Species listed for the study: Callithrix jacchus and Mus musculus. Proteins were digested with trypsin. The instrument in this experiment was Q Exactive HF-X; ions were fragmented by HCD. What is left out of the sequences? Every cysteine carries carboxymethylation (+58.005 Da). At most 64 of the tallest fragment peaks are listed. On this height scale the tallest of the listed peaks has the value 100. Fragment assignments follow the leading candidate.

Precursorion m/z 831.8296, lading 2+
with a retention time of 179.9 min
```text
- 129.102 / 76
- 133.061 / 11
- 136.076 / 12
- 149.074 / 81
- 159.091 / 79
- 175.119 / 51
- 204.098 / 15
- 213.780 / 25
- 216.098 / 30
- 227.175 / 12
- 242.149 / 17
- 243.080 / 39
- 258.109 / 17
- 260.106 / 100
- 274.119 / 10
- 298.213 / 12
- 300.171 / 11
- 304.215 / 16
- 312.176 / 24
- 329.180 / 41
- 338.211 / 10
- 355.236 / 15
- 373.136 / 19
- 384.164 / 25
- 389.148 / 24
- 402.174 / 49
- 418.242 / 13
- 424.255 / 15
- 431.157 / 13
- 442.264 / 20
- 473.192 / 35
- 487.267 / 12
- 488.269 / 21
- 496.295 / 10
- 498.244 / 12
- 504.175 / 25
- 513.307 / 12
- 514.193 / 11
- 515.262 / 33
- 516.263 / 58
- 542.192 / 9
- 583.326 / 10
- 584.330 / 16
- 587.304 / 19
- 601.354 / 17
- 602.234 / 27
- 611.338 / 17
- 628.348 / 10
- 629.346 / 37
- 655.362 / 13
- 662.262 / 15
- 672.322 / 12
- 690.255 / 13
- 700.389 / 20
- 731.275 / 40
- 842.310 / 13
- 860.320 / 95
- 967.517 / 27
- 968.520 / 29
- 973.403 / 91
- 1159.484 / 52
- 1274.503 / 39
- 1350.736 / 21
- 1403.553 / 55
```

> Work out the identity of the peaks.
| m/z | ion |
|---|---|
| 175.119 | y1+ +R |
| 312.176 | y2+ +H |
| 473.192 | y3+ +C |
| 602.234 | y4+ +E |
| 731.275 | y5+ +E |
| 860.320 | y6+ +E |
| 973.403 | y7+ +I |
| 1159.484 | y8+ +W |
| 1274.503 | y9+ +D |
| 1403.553 | y10+ +E |
| 260.106 | b2+ +MQ |
| 389.148 | b3+ +E |
| 504.175 | b4+ +D |
| 690.255 | b5+ +W |
| 842.310 | y6-H2O+ |
| 243.080 | b2-NH3+ |
| 662.262 | a5+ |
| 258.109 | int. QE |
| 300.171 | int. WI |
| 373.136 | int. QED |
| 431.157 | int. EDW |
| 159.091 | imm(W) |

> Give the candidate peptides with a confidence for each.
1. MQEDWIEEECHR (almost certain, 99%)